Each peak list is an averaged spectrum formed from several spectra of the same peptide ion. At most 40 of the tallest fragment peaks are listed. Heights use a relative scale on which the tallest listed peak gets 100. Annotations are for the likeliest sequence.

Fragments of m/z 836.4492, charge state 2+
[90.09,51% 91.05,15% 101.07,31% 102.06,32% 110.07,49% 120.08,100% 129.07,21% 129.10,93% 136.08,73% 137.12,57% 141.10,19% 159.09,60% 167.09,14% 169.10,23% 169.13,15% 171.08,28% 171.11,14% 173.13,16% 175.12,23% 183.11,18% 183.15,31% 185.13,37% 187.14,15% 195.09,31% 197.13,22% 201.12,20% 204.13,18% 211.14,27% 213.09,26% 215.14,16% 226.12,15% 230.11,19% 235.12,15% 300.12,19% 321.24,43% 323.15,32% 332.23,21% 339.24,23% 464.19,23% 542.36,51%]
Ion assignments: immonium Q at 101.07, immonium E at 102.06, y1-H2O at 129.10, b2-H2O at 171.08, y2 at 204.13, b3-H2O at 300.12, y3 at 332.23, y5 at 542.36
Possible peptides: {"STETQVGNELAPLKGK": 0.60, "something unlisted": 0.40}

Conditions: Taxonomy: Escherichia coli. Fragmentation was carried out by HCD.